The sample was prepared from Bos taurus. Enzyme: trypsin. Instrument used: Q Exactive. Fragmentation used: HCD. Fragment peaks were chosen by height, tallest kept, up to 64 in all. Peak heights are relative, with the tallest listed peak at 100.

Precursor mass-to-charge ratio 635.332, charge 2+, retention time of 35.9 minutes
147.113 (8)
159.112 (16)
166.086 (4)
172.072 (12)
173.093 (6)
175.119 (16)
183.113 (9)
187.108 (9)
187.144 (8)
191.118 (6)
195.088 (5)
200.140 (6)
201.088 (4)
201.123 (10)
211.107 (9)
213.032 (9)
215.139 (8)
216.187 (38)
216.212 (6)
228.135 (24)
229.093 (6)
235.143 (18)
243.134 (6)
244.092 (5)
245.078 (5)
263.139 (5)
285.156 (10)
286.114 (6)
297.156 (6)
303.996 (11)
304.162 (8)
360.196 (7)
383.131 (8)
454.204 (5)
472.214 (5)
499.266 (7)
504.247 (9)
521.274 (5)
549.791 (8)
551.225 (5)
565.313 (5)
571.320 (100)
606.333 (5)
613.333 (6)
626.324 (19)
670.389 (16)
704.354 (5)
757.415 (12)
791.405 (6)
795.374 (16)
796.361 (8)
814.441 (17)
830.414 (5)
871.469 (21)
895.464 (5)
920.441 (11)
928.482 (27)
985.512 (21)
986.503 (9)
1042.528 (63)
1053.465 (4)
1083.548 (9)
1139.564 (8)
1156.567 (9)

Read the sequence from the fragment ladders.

Precursor neutral mass is 1268.649 Da (m/z 635.332, charge state 2+).

y series read C-terminus first; origin at water plus a proton (19.018):
y1 175.119: +156.101 = R
y2 304.162: +129.043 = E
y 571.320: +267.158 = an unassigned stretch
y 670.389: +99.069 = V
y 757.415: +87.026 = S
y 814.441: +57.026 = G
y 871.469: +57.028 = G
y 928.482: +57.013 = G
y 985.512: +57.030 = G
y 1042.528: +57.016 = G
y 1156.567: +114.039 = N
From: last y ion; to: whole peptide (MH+); difference: 113.09 = L/I

For the b series, read from the N-terminus and start from a proton (1.007):
b2 228.135: +227.128 = maybe A + R, or L/I + N, or Q + V; order not shown
b3 285.156: +57.021 = G

So far the sequence reads LNGGGGGSV{267.158}ER, with masses in place of the unread parts. Any L could be I.

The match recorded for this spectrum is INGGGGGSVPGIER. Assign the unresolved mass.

PGI weighs 267.158, for the gap of 267.158.
Peptide mass: 1268.647 Da (calculated).

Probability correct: 99%
Fragment annotation:
159.112 int SV-CO
172.072 int NG
175.119 y1
187.108 int SV
200.140 a2
211.107 b2-NH3
215.139 int IE-CO
228.135 b2
229.093 int NGG
243.134 int IE
285.156 b3
286.114 int NGGG
304.162 y2
571.320 y5
626.324 precursor-H2O^2
670.389 y6
757.415 y7
814.441 y8
871.469 y9
928.482 y10
985.512 y11
1042.528 y12
1156.567 y13